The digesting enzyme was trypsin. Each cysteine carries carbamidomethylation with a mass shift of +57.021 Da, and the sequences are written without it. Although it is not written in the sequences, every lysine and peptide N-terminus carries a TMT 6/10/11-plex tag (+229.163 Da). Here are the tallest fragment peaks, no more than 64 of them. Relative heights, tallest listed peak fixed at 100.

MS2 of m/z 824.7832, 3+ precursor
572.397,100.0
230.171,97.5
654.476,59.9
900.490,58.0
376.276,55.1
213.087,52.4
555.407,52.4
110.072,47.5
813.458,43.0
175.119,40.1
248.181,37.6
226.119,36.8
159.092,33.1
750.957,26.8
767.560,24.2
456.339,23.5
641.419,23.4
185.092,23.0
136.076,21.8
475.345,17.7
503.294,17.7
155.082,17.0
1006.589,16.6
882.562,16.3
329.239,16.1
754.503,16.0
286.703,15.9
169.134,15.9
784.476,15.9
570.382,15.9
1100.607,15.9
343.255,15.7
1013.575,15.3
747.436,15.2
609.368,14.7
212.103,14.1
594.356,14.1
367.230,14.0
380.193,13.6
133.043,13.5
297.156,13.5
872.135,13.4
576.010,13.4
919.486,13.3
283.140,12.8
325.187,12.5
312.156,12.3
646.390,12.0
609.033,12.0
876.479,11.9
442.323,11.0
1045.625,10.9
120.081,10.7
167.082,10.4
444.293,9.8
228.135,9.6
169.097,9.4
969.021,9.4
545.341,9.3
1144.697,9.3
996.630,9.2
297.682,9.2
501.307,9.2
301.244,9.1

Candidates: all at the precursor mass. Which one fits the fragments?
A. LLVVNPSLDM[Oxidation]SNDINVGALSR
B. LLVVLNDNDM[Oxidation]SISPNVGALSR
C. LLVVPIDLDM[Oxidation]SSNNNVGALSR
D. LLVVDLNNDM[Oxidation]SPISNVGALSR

Result: B, LLVVLNDNDM[Oxidation]SISPNVGALSR.

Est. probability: 99%
Fragment annotation: 175.12 -> y1, 228.14 -> internal-VGA, 230.17 -> tag ion, 343.26 -> b1, 456.34 -> b2, 503.29 -> y5, 555.41 -> b3, 654.48 -> b4, 767.56 -> b5, 813.46 -> y8, 900.49 -> y9, 996.63 -> b7, 1013.58 -> y10, 1100.61 -> y11